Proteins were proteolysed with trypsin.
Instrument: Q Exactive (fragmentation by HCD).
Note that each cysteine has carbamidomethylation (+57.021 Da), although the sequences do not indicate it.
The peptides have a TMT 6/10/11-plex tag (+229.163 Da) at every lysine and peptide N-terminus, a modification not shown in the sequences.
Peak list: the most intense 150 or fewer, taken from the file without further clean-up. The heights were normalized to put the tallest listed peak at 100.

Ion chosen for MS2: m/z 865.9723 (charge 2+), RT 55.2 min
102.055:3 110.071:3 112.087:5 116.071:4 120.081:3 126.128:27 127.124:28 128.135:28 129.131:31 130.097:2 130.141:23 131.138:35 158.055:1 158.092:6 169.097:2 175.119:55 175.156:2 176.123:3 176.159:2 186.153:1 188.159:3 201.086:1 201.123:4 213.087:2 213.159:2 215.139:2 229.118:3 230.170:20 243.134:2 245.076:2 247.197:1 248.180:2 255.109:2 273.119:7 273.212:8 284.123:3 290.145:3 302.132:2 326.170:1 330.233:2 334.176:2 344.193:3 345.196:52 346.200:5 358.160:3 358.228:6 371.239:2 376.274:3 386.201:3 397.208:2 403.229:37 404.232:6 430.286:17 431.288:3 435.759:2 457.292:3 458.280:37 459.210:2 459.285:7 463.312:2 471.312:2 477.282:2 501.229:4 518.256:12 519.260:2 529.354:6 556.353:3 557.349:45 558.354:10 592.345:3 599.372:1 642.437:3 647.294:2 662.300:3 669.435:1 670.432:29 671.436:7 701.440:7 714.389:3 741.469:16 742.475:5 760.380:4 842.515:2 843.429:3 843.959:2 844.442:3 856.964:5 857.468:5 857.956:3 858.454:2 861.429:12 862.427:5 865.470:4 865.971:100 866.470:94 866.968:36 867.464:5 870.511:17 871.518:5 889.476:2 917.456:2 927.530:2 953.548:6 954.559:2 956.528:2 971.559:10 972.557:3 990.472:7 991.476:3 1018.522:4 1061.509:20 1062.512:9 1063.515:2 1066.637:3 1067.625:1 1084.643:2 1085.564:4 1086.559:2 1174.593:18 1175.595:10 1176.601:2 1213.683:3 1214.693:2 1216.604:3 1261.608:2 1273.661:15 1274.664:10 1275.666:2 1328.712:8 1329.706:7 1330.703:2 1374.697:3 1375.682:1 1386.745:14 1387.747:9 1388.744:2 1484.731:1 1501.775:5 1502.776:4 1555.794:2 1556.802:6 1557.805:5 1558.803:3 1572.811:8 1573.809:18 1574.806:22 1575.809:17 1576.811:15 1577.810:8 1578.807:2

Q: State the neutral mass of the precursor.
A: The value is 1729.930 Da, the product of (m/z − 1.00728) and 2.

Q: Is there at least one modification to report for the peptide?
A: The answer is no.

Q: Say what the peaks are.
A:
| m/z | ion |
|---|---|
| 175.119 | y1 |
| 290.145 | y2 |
| 403.229 | y3 |
| 518.256 | y4 |
| 647.294 | y5 |
| 760.380 | y6 |
| 861.429 | y7 |
| 990.472 | y8 |
| 1061.509 | y9 |
| 1174.593 | y10 |
| 1273.661 | y11 |
| 1386.745 | y12 |
| 345.196 | b1 |
| 458.280 | b2 |
| 557.349 | b3 |
| 670.432 | b4 |
| 741.469 | b5 |
| 870.511 | b6 |
| 971.559 | b7 |
| 1084.643 | b8 |
| 1213.683 | b9 |
| 1328.712 | b10 |
| 158.092 | y1-NH3 |
| 273.119 | y2-NH3 |
| 386.201 | y3-NH3 |
| 501.229 | y4-NH3 |
| 953.548 | b7-H2O |
| 1066.637 | b8-H2O |
| 430.286 | a2 |
| 529.354 | a3 |
| 642.437 | a4 |
| 842.515 | a6 |
| 856.964 | precursor-H2O++ |
| 865.971 | precursor++ |
| 201.086 | internal AE |
| 201.123 | internal DL-CO |
| 213.159 | internal IV |
| 215.139 | internal TL |
| 229.118 | internal DL |
| 243.134 | internal LE |
| 245.076 | internal ED |
| 284.123 | internal AET-H2O |
| 302.132 | internal AET |
| 358.160 | internal LED |
| 459.210 | internal TLED |
| 102.055 | immonium E |
| 112.087 | immonium R-NH3 |
| 230.170 | intact tag |
| 126.128 | reporter ion |
| 127.124 | reporter ion |
| 128.135 | reporter ion |
| 129.131 | reporter ion |
| 130.141 | reporter ion |
| 131.138 | reporter ion |
| 176.123 | y1 13C |
| 346.200 | b1 13C |
| 404.232 | y3 13C |
| 431.288 | a2 13C |
| 459.285 | b2 13C |
| 519.260 | y4 13C |
| 558.354 | b3 13C |
| 671.436 | b4 13C |
| 742.475 | b5 13C |
| 857.468 | precursor-H2O++ 13C |
| 862.427 | y7 13C |
| 866.470 | precursor++ 13C |
| 866.968 | precursor++ 13C2 |
| 867.464 | precursor++ 13C3 |
| 871.518 | b6 13C |
| 954.559 | b7-H2O 13C |
| 972.557 | b7 13C |
| 991.476 | y8 13C |
| 1062.512 | y9 13C |
| 1063.515 | y9 13C2 |
| 1175.595 | y10 13C |
| 1176.601 | y10 13C2 |
| 1214.693 | b9 13C |
| 1274.664 | y11 13C |
| 1275.666 | y11 13C2 |
| 1329.706 | b10 13C |
| 1330.703 | b10 13C2 |
| 1387.747 | y12 13C |
| 1388.744 | y12 13C2 |

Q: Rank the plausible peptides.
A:
- DIVIAETLEDLDR [0.99]

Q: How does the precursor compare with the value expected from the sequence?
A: The calculated m/z comes out at 865.9723, for an error of 0.0 ppm.

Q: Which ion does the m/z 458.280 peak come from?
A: The peak at m/z 458.280 is assigned to b2, which represents the first 2 residues (DI), charge 1+.

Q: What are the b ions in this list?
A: b1, b2, b3, b4, b5, b6, b7, b8, b9 and b10.

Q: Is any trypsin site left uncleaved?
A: No missed cleavages.